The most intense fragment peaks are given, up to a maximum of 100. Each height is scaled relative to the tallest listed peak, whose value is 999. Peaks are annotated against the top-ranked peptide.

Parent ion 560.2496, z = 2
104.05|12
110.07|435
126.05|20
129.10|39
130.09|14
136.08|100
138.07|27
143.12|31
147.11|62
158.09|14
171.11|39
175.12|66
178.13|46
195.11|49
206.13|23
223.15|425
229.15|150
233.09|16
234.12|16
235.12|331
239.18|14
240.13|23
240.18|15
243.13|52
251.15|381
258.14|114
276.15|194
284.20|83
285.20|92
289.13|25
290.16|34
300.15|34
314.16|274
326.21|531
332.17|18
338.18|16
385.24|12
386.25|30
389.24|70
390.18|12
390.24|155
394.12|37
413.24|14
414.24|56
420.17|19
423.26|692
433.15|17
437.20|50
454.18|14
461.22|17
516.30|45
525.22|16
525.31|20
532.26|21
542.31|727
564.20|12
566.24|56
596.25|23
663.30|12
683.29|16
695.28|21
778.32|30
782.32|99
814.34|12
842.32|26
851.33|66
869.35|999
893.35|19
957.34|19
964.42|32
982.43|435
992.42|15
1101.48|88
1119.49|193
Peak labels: y1 +R at 175.12, y3 +MM at 437.20, y4 +E at 566.24, y5 +E at 695.28, y6 +S at 782.32, y7 +S at 869.35, y8 +L at 982.43, b2 +HL at 251.15, b3 +S at 338.18, b6 +SEE at 683.29, b7 +M at 814.34, y1-NH3 at 158.09, y2-NH3 at 289.13, y3-NH3 at 420.17, y7-H2O at 851.33, y8-H2O at 964.42, a2 at 223.15, p at 1119.49, int(SSEE) at 433.15, immonium M at 104.05, immonium H at 110.07
Sequence: HLSSEEMMR (confident)
PTMs: none
Elemental formula: C44H74N14O16S2
Theoretical neutral mass: 1118.4849 Da
Error: -0.2 ppm
Matched intensity: 42%
Cleavages seen: 8 of 8
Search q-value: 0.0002
Residues the ladder does not order: none
Likely also present: YDDMAAC(cam)M(ox)K, charge 2, m/z 560.71; its peaks: y1 at 147.11, b3 at 394.12, y3 at 454.18, y4 at 525.22, y5 at 596.25, y7 at 842.32, y8 at 957.34

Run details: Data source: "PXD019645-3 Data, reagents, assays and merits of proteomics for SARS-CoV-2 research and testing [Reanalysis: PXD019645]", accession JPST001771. The sample: material: cells. Digestion of the proteins employed trypsin. The instrument in this experiment was Orbitrap Fusion Lumos.